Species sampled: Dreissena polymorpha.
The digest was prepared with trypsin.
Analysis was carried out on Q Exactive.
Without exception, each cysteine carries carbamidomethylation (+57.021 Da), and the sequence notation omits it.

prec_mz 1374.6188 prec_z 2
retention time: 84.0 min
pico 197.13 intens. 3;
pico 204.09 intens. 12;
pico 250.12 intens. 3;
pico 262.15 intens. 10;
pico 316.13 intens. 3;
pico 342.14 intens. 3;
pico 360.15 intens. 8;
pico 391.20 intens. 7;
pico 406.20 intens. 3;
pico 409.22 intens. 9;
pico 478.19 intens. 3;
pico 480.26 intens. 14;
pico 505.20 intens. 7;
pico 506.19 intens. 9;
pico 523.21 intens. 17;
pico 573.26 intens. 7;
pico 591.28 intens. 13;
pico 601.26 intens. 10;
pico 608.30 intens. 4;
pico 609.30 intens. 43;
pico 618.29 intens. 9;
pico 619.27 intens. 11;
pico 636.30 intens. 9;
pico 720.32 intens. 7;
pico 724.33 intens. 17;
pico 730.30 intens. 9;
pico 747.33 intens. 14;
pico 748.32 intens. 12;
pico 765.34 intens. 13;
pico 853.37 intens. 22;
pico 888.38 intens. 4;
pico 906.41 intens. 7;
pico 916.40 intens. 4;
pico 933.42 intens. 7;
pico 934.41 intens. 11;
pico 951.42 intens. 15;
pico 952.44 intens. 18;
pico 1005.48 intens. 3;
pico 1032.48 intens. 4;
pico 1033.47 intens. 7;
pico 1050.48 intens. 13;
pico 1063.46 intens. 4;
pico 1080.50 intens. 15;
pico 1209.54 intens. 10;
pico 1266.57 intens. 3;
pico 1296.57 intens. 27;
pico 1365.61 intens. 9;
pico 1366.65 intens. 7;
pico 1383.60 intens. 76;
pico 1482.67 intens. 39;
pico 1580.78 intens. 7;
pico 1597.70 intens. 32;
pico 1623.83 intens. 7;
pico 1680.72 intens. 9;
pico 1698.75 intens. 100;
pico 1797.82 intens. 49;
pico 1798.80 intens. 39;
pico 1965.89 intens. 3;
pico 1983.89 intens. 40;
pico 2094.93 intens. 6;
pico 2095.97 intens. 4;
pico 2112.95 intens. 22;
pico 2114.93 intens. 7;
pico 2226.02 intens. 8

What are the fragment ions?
{"262.15": "y2+", "316.13": "internal EW", "342.14": "b4-H2O+", "360.15": "b4+", "391.20": "internal NYL", "406.20": "internal YLE", "409.22": "y3+", "480.26": "y4+", "505.20": "b5-H2O+", "506.19": "b5-NH3+", "523.21": "b5+", "608.30": "a6+", "609.30": "y5+", "618.29": "b6-H2O+", "619.27": "b6-NH3+", "636.30": "b6+", "724.33": "y6+", "747.33": "b7-H2O+", "748.32": "b7-NH3+", "765.34": "b7+", "853.37": "y7+", "933.42": "b8-H2O+", "951.42": "b8+", "952.44": "y8+", "1032.48": "b9-H2O+", "1033.47": "b9-NH3+", "1050.48": "b9+", "1063.46": "y9-NH3+", "1080.50": "y9+", "1209.54": "y10+", "1266.57": "b11+", "1296.57": "y11+", "1383.60": "y12+", "1482.67": "y13+", "1597.70": "y14+", "1680.72": "y15-H2O+", "1698.75": "y15+", "1797.82": "y16+", "1965.89": "y17-H2O+", "1983.89": "y17+", "2094.93": "y18-H2O+", "2112.95": "y18+", "2226.02": "y19+"}

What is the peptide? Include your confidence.
SGTNYLEWVTDVSSEQVEDEAFSR
Estimated probability: 0.99